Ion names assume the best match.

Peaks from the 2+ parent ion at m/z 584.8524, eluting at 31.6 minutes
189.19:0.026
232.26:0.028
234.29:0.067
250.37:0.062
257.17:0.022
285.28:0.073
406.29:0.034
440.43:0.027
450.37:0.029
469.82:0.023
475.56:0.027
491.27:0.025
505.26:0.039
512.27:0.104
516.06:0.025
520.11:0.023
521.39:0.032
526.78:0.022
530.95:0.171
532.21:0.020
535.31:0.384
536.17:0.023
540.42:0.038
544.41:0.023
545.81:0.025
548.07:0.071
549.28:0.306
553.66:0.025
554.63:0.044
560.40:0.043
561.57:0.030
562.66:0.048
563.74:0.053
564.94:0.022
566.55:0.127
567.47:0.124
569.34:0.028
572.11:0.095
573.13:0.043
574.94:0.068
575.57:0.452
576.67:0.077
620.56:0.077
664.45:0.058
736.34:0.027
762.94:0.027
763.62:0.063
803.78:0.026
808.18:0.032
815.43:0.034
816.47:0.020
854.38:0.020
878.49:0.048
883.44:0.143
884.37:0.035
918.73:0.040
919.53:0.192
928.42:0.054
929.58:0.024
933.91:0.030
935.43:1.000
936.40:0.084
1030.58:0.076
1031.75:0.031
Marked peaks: [(250.37, "y2"), (450.37, "y4"), (549.28, "y5"), (664.45, "y6"), (763.62, "y7"), (878.49, "y8"), (935.43, "y9"), (535.31, "y10++"), (234.29, "b2"), (406.29, "b4"), (505.26, "b5"), (620.56, "b6"), (919.53, "b9"), (232.26, "y2-H2O"), (575.57, "precursor-H2O++"), (936.40, "y9 13C")]
Putative peptide: VK(+6)GDVDVSLPK(+6)
Match confidence: 0.99
Modifications: a heavy SILAC label on K2 and a heavy SILAC label on K11
Chemical formula: C39[13C]12H89N13O17
Monoisotopic mass: 1167.6902 Da
Backbone bonds with an ion: 8 of 10

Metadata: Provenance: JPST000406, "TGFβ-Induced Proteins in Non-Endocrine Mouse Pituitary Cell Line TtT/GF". The sample material stems from Mus musculus. The study asks which proteins are induced by TGFβ in the mouse pituitary cell line TtT/GF, which has folliculostellate and pericyte-like properties. SILAC was used: vehicle-treated cells in light medium were mixed with heavy-labelled cells treated with TGFβ or with the TGFβ receptor I inhibitor SB431542, in three experiments, with fractionated samples measured twice. Conditions of this sample: strain: TtT/GF; material: cultured cells; silac mix: vehicle (light) and SB431542 TGFβ receptor I inhibitor (heavy); fraction: fraction 11. The digest was prepared with trypsin. Instrument: LTQ Orbitrap. Expect fragment mass errors of up to 0.5 m/z.